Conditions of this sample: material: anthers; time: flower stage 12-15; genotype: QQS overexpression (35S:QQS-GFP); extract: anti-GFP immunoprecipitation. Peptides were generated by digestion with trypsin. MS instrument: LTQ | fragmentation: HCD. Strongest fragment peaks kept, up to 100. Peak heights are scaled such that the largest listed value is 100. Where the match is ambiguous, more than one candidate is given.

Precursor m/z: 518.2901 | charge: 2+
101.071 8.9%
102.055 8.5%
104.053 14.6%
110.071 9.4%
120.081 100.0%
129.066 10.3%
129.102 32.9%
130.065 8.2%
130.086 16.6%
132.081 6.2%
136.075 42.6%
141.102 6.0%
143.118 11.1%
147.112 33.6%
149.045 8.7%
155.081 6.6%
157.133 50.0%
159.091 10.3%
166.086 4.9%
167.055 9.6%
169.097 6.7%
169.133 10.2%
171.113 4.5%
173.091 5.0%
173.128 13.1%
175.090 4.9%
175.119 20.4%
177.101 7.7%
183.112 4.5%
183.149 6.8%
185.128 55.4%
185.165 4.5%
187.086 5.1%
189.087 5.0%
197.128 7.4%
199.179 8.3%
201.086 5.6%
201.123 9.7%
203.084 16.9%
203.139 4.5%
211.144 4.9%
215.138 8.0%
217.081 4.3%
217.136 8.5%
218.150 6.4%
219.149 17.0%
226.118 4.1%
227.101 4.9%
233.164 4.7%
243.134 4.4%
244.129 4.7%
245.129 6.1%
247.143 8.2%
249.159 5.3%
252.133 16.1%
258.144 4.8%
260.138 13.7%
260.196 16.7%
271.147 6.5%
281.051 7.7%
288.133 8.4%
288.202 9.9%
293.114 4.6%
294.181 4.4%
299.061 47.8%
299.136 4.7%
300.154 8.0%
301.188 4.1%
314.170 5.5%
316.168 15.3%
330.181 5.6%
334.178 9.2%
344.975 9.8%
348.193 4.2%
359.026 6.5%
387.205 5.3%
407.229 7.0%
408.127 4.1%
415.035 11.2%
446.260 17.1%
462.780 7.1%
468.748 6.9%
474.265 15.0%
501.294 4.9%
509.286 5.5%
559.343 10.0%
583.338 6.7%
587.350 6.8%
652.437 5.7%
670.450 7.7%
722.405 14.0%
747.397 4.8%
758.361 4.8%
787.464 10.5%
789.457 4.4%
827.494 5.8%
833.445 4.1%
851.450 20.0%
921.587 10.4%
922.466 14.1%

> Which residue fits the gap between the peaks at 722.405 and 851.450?
The observed gap, 129.045, agrees with the residue mass of glutamate (E), 129.043.

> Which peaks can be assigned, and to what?
y(1) +K	147.112
y(2) +L	260.196
y(4) +GE	446.260
y(5) +L	559.343
y(6) +Y	722.405
y(7) +E	851.450
b(2) +LA	185.128
b(3) +E	314.170
y(1)-H2O	129.102
y(1)-NH3	130.086
y(7)-H2O	833.445
a(2)	157.133
precursor-H2O++	509.286
LGE internal	300.154
YLG internal	334.178
imm(E)	102.055
imm(Y)	136.075

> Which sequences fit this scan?
#1 LAEYLGELK, probability 99%